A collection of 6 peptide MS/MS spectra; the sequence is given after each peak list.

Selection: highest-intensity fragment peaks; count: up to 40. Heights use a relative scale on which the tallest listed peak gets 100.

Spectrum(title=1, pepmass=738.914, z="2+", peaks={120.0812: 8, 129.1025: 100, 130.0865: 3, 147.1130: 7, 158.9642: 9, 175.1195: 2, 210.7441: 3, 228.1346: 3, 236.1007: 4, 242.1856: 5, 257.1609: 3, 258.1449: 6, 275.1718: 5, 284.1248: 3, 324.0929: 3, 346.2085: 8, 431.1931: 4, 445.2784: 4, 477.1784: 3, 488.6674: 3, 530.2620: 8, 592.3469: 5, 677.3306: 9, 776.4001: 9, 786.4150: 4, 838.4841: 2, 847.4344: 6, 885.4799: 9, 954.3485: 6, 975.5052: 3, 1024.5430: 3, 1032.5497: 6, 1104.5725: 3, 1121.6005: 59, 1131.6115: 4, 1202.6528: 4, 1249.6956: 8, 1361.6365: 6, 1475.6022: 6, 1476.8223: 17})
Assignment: GGIKPGEFVFVAQK
How sure: confident
Not ruled out: -
Order not fixed by the main ion series: G1-I3, G6-E7
Peak annotations: 129.10 y1-18, 1121.60 y10, 1476.82 precursor, 677.33 int(PGEFVF), 885.48 b9, 346.21 y3, 1249.70 y11, 530.26 int(PGEFV), 120.08 F immonium, 147.11 y1, 1032.55 b10, 258.14 y2-17, 592.35 y5, 275.17 y2, 242.19 int(IK), 431.19 int(PGEF), 445.28 y4, 1131.61 b11, 1202.65 b12, 786.42 b8, 228.13 b3, 257.16 y2-18, 284.12 int(PGE), 1104.57 y10-17, 130.09 y1-17, 1024.54 y9, 838.48 y7

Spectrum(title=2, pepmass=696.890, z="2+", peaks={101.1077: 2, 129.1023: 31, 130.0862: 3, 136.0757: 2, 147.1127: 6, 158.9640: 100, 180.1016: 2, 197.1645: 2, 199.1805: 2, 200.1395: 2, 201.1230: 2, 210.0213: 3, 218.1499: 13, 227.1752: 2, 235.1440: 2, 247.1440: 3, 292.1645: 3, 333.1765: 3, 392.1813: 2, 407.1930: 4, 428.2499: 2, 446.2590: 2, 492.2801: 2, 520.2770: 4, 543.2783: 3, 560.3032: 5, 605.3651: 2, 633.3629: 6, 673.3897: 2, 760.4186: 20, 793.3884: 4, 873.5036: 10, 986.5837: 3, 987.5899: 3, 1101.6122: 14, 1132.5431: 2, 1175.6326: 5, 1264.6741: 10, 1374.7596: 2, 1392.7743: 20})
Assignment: KYDLISLNLDAK
How sure: confident
Not ruled out: -
Order not fixed by the main ion series: none
Peak annotations: 129.10 y1-18, 760.42 y7, 1392.77 precursor, 1101.61 y10, 218.15 y2, 1264.67 y11, 873.50 y8, 147.11 y1, 633.36 b5, 1175.63 b10, 560.30 y5, 407.19 b3, 520.28 b4, 543.28 y5-17, 292.16 b2, 987.59 y9+i, 333.18 y3, 986.58 y9, 130.09 y1-17, 605.37 a5, 492.28 a4, 227.18 int(LI), 673.39 y6, 136.08 Y immonium, 201.12 y2-17, 392.18 int(YDL), 200.14 y2-18, 101.11 a1, 199.18 int(LI-28), 428.25 y4-18, 446.26 y4

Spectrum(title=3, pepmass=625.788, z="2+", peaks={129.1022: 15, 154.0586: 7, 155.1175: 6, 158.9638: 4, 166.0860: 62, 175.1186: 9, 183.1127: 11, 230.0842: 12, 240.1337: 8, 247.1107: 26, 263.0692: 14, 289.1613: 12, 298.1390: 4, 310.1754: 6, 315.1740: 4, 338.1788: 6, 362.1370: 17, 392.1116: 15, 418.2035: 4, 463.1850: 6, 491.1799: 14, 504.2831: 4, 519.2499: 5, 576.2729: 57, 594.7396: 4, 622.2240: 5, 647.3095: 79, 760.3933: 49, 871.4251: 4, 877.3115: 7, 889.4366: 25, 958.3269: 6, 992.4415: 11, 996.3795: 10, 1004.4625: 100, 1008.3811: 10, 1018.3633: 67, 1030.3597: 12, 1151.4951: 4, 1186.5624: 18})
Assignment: VM[Oxidation]DELAGTENR
How sure: confident
Not ruled out: -
Order not fixed by the main ion series: none
Peak annotations: 1004.46 y9, 647.31 y6, 576.27 y5, 760.39 y7, 247.11 b2, 889.44 y8, 362.14 b3, 392.11 int(M[Oxidation]DE), 263.07 int(M[Oxidation]D), 491.18 b4, 289.16 y2, 183.11 b2-64, 175.12 y1, 463.19 a4, 519.25 y4, 298.14 b3-64, 871.43 y8-18, 418.20 y3, 1151.50 y10

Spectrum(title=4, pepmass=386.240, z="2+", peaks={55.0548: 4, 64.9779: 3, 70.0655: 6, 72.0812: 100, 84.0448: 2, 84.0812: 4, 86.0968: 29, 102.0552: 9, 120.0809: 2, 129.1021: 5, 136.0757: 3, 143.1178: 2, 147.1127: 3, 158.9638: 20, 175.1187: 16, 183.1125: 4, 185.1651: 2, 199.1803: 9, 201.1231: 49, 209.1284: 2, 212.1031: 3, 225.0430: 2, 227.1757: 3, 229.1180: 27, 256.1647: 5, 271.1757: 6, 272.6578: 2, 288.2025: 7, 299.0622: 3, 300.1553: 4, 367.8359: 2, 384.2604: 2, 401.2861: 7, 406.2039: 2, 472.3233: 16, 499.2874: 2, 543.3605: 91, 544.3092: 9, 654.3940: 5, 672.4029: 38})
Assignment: VEAALLR
How sure: confident
Not ruled out: -
Order not fixed by the main ion series: none
Peak annotations: 72.08 V immonium, 543.36 y5, 201.12 a2, 672.40 y6, 86.10 L/I immonium, 229.12 b2, 472.32 y4, 175.12 y1, 102.06 E immonium, 199.18 int(LL-28), 288.20 y2, 401.29 y3, 271.18 y2-17, 256.16 int(AAL), 654.39 y6-18, 300.16 b3, 227.18 int(LL), 384.26 y3-17, 84.04 E-18 immonium

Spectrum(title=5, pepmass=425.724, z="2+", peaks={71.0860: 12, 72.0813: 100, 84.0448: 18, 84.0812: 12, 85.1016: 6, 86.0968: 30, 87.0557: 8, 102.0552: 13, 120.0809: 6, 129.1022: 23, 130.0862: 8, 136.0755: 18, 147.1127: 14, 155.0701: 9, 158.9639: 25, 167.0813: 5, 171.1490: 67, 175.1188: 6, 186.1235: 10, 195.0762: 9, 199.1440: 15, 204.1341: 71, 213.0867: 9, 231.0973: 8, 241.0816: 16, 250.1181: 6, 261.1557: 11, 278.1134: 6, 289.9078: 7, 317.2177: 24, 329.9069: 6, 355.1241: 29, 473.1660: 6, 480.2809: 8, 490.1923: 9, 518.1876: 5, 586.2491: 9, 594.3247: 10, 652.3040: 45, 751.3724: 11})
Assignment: QGAGGLYGK
How sure: probable
Not ruled out: -
Order not fixed by the main ion series: Q1-A3, L6-Y7
Peak annotations: 204.13 y2, 86.10 L/I immonium, 129.10 y1-18, 84.04 Q-17 immonium, 136.08 Y immonium, 147.11 y1, 84.08 K-17 immonium, 186.12 y2-18, 594.32 y6, 130.09 y1-17, 480.28 y4

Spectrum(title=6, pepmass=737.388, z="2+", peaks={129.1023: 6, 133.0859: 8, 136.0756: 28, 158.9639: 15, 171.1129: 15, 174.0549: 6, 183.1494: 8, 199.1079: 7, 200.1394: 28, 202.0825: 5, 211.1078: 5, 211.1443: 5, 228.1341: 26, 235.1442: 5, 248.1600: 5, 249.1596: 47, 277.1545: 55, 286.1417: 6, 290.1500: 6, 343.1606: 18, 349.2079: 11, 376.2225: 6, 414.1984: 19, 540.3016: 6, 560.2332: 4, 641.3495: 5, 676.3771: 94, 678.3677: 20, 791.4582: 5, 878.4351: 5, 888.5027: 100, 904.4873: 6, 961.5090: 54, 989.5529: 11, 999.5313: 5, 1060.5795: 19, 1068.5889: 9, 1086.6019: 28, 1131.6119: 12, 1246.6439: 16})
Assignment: NLDAVGLDPSFLGR
How sure: probable
Not ruled out: -
Order not fixed by the main ion series: N1-L2, L7-D8, P9-R14
Peak annotations: 676.38 y6, 961.51 y9, 200.14 a2, 228.13 b2, 414.20 b4, 1060.58 y10, 343.16 b3, 1246.64 y12, 171.11 int(AV), 1131.61 y11, 286.14 int(DAV), 904.49 y8, 211.11 b2-17

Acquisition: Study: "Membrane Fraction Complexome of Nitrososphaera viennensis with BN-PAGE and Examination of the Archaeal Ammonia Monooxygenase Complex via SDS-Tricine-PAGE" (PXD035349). Taxon: Nitrososphaera viennensis EN76. The study characterises the membrane protein complexes of the ammonia-oxidizing archaeon Nitrososphaera viennensis to determine the subunit composition of the ammonia monooxygenase (AMO) complex. Membrane proteins from bioreactor-grown cells were separated by blue native PAGE, and gel bands were analysed by proteomics. The main AMO band was further resolved by SDS-Tricine-PAGE, and an AmoC band was digested with trypsin, chymotrypsin or GluC to distinguish AmoC homologs. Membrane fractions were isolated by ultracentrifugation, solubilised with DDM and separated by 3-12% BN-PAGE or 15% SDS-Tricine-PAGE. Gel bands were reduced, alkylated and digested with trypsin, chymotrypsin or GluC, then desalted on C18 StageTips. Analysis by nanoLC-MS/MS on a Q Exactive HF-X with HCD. Proteolysis: trypsin. The software merged each recognised isotope cluster into one peak at charge 1.